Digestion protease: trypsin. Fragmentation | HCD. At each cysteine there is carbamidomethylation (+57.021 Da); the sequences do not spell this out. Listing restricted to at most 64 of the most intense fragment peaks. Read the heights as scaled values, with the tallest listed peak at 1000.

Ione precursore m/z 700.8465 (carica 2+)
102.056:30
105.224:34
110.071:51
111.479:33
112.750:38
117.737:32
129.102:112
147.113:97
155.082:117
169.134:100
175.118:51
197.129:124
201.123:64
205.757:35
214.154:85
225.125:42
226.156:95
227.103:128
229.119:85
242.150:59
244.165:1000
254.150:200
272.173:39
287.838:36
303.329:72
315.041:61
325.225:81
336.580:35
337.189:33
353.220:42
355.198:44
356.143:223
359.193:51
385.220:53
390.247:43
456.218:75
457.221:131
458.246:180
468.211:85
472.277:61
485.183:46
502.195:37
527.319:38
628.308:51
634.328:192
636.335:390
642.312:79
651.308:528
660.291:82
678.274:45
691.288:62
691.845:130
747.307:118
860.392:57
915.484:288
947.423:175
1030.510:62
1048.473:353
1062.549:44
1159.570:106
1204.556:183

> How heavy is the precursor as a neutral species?
1399.678 Da [(m/z − 1.00728) × 2].

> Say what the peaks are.
147.113 [y1] | 385.220 [y3] | 747.307 [y6] | 860.392 [y7] | 947.423 [y8] | 1048.473 [y9] | 1204.556 [y11] | 651.308 [y12²⁺] | 197.129 [b2] | 254.150 [b3] | 353.220 [b4] | 129.102 [y1-H2O] | 642.312 [y12-H2O²⁺] | 169.134 [a2] | 226.156 [a3] | 325.225 [a4] | 691.845 [p-H2O²⁺] | 355.198 [int. PGVT] | 110.071 [imm(H)]

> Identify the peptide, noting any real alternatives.
VPGVTSISCDTHK
Certainty: near certain

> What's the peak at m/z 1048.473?
The peak at m/z 1048.473 is the ion y9, which here means the last 9 residues (TSISCDTHK), charge 1+.

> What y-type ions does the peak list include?
y1, y3, y6, y7, y8, y9, y11 and y12.